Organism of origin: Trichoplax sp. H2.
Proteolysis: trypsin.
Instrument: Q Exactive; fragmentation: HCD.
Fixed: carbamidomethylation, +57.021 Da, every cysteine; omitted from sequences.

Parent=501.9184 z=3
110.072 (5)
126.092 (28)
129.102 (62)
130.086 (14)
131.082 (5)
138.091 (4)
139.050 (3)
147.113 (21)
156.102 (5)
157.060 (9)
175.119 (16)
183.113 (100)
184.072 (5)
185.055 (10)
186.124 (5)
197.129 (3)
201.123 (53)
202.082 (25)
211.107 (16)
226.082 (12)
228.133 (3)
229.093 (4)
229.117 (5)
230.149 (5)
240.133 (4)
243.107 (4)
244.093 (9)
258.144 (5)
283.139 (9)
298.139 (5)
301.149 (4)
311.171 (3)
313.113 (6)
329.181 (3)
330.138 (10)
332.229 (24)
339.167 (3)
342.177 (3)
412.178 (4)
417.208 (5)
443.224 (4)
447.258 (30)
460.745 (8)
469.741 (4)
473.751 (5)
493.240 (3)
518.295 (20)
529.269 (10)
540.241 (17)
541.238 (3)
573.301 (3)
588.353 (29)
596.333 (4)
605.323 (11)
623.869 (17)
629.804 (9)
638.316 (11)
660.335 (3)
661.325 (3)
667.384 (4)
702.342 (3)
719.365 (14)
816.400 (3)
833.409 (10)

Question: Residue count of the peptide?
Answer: It has 14 residues.

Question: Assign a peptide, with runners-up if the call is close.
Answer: EVSNQLNNSAN[Deamidated]GKK
How sure: near certain

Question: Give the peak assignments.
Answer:
  129.102 y1-H2O
  130.086 y1-NH3
  147.113 y1
  201.123 a2
  211.107 b2-H2O
  229.117 b2
  244.093 AN[Deamidated]G internal
  283.139 VSN-H2O internal
  298.139 b3-H2O
  301.149 VSN internal
  330.138 SNQ internal
  332.229 y3
  342.177 LNN internal
  412.178 b4-H2O
  417.208 y8²⁺
  443.224 SNQL internal
  447.258 y4
  473.751 y9²⁺
  518.295 y5
  529.269 y10-NH3²⁺
  540.241 b5-H2O
  605.323 y6
  629.804 y12-NH3²⁺
  638.316 y12²⁺
  702.342 y7-NH3
  719.365 y7
  833.409 y8

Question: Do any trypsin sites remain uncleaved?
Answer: Cleavage was missed after K13, for a total of 1.